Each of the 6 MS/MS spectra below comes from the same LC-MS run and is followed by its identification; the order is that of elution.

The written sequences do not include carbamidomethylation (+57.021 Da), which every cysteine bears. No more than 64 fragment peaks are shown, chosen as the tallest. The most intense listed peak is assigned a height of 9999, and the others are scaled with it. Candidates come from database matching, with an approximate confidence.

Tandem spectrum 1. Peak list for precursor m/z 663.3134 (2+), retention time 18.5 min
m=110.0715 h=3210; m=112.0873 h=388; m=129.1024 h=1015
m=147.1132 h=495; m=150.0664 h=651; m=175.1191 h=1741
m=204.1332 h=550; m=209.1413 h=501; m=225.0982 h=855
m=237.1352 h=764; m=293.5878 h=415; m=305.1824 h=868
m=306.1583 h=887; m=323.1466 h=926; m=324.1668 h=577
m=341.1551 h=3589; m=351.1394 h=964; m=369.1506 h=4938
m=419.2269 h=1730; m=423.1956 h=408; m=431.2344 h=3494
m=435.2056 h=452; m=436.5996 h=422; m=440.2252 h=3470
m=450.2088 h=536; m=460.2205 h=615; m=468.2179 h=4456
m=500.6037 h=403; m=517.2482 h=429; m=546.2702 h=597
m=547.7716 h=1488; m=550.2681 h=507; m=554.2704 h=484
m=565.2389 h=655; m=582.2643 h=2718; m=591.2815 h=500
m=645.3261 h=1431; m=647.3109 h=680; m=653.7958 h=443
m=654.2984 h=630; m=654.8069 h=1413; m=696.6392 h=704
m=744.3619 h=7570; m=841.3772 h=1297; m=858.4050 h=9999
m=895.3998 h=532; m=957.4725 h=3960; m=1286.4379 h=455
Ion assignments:
175.1191 y1+ +R
431.2344 y4+ +ANA
546.2702 y5+ +D
647.3109 y6+ +T
744.3619 y7+ +P
858.4050 y8+ +N
957.4725 y9+ +V
547.7716 y10++ +H
591.2815 y11++ +S
369.1506 b4+
468.2179 b5+ +V
582.2643 b6+ +N
895.3998 b9+ +PTD
841.3772 y8-NH3+
351.1394 b4-H2O+
450.2088 b5-H2O+
565.2389 b6-NH3+
341.1551 a4+
440.2252 a5+
554.2704 a6+
654.2984 precursor-H2O++
654.8069 precursor-NH3++
209.1413 internal-HV-CO
225.0982 internal-SH
237.1352 internal-HV
306.1583 internal-SHV-H2O
324.1668 internal-SHV
110.0715 imm. H
112.0873 imm. R-NH3
Potential peptides:
1) GSSHVNPTDANAR: 99%
PTMs: none
Measured neutral mass: 1324.612 Da

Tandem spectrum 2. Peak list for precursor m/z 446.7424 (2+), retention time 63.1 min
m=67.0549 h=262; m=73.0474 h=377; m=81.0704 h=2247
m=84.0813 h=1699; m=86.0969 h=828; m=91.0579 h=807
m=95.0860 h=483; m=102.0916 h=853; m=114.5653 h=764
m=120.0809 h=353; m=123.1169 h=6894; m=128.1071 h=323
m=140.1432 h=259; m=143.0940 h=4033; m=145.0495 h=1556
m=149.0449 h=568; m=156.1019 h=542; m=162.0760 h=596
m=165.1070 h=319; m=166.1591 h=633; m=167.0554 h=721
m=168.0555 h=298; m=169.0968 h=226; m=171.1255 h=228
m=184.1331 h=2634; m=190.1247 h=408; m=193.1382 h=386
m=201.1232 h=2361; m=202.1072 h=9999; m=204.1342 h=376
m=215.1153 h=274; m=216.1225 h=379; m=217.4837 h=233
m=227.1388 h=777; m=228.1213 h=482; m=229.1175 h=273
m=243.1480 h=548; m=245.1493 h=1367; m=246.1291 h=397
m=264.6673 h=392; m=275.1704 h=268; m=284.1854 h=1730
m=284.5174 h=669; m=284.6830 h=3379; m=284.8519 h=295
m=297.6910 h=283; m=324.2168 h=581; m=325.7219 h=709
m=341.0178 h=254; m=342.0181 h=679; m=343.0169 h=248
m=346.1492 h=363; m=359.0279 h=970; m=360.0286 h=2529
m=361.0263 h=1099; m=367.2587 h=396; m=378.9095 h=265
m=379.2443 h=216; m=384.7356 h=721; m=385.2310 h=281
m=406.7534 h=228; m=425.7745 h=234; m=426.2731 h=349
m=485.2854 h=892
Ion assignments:
204.1342 y2+ +GK
275.1704 y3+ +A
229.1175 b2+ +DI
201.1232 a2+
84.0813 imm. K-NH3
86.0969 imm. L/I
120.0809 imm. F
Potential peptides:
1) DIELFAGK: 90%
PTMs: none
Measured neutral mass: 891.470 Da

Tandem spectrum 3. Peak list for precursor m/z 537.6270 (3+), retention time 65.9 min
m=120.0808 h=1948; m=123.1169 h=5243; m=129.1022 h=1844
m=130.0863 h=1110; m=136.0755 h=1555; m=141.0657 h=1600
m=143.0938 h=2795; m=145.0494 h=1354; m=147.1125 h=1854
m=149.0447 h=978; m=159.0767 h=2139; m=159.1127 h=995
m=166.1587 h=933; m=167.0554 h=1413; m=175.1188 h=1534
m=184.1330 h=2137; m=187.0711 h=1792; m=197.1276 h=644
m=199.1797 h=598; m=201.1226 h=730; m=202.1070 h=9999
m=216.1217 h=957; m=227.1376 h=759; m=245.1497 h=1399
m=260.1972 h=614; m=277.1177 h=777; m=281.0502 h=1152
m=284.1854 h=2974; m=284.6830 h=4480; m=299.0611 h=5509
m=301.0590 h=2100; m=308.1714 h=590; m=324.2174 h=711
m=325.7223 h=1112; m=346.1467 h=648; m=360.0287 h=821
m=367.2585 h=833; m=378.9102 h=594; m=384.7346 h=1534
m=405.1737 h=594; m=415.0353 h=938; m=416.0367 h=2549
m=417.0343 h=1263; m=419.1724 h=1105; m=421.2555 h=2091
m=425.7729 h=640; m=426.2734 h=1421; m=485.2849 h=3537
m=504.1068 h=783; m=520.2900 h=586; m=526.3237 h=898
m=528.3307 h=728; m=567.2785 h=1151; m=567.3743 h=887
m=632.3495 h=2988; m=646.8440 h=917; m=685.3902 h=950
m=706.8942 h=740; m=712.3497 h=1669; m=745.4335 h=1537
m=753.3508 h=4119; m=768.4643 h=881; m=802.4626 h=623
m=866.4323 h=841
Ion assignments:
175.1188 y1+ +R
753.3508 y7+
866.4323 y8+ +L
308.1714 b3+ +HGL
421.2555 b4+ +I
632.3495 b6+ +PN
745.4335 b7+ +L
136.0755 imm. Y
Potential peptides:
1) HGLIPNLLGEGTYAR: 99%
PTMs: none
Measured neutral mass: 1609.859 Da

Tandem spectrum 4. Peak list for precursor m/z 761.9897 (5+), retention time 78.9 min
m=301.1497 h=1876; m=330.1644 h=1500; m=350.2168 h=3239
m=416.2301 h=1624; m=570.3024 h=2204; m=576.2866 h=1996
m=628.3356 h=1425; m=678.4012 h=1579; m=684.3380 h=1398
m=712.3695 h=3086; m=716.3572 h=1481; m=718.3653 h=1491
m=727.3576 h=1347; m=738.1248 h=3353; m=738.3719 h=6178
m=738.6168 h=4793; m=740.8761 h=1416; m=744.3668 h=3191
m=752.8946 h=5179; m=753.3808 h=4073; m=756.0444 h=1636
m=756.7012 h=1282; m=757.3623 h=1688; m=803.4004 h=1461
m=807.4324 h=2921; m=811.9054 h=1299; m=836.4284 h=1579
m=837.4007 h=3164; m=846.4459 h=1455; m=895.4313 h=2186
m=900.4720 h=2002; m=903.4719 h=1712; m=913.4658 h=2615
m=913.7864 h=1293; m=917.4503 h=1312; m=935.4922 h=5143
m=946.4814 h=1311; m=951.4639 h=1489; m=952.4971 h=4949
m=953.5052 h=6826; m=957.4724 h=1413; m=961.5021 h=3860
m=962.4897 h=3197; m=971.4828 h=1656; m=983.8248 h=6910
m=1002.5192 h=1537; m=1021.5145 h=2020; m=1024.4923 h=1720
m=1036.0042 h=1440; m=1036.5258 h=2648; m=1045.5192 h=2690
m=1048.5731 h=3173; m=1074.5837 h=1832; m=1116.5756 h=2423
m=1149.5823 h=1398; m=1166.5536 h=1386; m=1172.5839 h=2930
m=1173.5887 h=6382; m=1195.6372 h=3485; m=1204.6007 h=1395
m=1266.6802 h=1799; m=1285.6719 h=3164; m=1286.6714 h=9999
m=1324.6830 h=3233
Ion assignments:
576.2866 y4+
903.4719 y7+ +EVV
1002.5192 y8+ +V
1116.5756 y9+ +N
684.3380 y11++ +HN
740.8761 y12++ +I
962.4897 y16++
1036.0042 y17++ +F
1204.6007 y20++ +SHL
803.4004 y20+++
836.4284 y21+++ +V
951.4639 y24+++ +DMV
983.8248 y25+++ +P
1021.5145 y26+++ +L
744.3668 b7+
811.9054 b15++
961.5021 b18-H2O++
301.1497 internal-TQA
Potential peptides:
1) ISGWTQALPDMVVSHLFGKEEIHNNVEVVHTYR: 90%
PTMs: none
Measured neutral mass: 3804.912 Da
Apparently also in the isolation window: VHLGYPWFFVTR (2+), giving b3+ 350.2168, b5+ 570.3024, y7+ 952.4971, y9+ 1172.5839, y10+ 1285.6719

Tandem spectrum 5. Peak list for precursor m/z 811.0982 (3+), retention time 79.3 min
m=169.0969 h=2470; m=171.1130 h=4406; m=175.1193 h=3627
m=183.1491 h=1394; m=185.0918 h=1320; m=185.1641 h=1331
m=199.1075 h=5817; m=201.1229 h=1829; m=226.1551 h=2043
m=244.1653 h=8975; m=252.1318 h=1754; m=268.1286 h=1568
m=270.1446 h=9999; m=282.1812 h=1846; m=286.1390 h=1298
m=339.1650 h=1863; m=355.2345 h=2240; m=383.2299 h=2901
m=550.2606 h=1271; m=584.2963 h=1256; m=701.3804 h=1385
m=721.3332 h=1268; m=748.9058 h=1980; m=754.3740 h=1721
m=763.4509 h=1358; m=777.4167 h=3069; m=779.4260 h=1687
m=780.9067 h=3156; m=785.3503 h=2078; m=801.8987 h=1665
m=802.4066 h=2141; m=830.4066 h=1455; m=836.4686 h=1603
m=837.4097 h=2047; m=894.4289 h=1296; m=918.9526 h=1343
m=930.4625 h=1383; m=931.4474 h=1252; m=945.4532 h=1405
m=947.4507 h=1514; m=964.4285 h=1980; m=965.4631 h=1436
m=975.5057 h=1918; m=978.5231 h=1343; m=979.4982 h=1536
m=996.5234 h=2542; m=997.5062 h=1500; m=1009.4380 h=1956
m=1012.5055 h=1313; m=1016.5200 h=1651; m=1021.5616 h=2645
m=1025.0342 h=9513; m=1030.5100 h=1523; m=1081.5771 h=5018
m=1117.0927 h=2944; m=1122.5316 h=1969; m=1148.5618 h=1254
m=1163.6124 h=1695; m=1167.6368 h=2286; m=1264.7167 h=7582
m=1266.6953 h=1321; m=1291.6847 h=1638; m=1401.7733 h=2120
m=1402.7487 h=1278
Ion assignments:
244.1653 y2+ +PK
1264.7167 y11+
1401.7733 y12+ +H
701.3804 y12++
779.4260 y14++ +GV
996.5234 y18++
1025.0342 y19++ +G
1081.5771 y20++ +L
1117.0927 y21++ +A
777.4167 y22+++ +P
199.1075 b2+ +TP
270.1446 b3+ +A
383.2299 b4+ +L
931.4474 b10+
1030.5100 b11+ +V
584.2963 b12++ +H
930.4625 b18++
226.1551 y2-H2O+
355.2345 y3-NH3+
1016.5200 y19-NH3++
252.1318 b3-H2O+
1012.5055 b11-H2O+
171.1130 a2+
169.0969 internal-PA
201.1229 internal-SL
282.1812 internal-PAL
Potential peptides:
1) TPALGGDYVGVHPMGLFFSLKPK: 99%
PTMs: none
Measured neutral mass: 2430.273 Da

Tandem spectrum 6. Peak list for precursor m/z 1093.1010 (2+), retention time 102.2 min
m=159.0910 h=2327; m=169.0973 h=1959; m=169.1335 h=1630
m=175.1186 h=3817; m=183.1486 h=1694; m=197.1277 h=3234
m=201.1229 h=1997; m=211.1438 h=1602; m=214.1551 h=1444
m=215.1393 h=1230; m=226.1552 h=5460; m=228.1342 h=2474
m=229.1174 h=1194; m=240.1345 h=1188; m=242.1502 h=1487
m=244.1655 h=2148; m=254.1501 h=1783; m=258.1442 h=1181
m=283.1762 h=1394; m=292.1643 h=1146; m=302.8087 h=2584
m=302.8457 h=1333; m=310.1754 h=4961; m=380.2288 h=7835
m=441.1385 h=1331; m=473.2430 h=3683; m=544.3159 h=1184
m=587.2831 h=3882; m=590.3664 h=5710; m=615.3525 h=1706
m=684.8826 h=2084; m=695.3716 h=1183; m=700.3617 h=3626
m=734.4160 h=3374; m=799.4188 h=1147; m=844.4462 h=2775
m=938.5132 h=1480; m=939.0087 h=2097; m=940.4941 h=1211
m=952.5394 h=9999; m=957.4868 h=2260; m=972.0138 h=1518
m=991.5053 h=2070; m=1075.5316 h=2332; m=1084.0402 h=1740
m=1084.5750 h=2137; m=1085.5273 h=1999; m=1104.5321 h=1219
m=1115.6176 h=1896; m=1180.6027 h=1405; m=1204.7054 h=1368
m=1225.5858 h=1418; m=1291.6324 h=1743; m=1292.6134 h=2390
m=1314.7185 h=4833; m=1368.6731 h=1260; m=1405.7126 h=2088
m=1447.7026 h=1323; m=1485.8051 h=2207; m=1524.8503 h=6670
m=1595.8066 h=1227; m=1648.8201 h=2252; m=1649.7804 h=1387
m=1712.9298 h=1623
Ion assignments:
310.1754 y2+ +YK
473.2430 y3+ +Y
587.2831 y4+ +N
700.3617 y5+ +L
957.4868 y8+ +GTV
1314.7185 y11+ +PFL
1524.8503 y13+ +PL
952.5394 y17++
1115.6176 b11+
938.5132 b18++
292.1643 y2-H2O+
940.4941 y8-NH3+
684.8826 b14-H2O++
734.4160 b15-H2O++
254.1501 a3+
1084.5750 precursor-NH3++
240.1345 internal-GTV-H2O
258.1442 internal-GTV
283.1762 internal-GPK
380.2288 internal-PGPK
590.3664 internal-PGPKPL
615.3525 internal-PFLGTV
939.0087 b18++ isotope
Potential peptides:
1) [Gln->pyro-Glu]-QGIPGPKPLPFLGTVLNYYK: 90%
PTMs: cyclisation to pyroglutamate on the N-terminus
Measured neutral mass: 2184.187 Da

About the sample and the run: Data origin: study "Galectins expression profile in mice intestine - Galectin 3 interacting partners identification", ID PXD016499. The biological material was derived from Mus musculus. Sample details: strain: C57BL/6; material: jejunum enterocytes. Digestion enzyme: trypsin. Peptides were fragmented with HCD.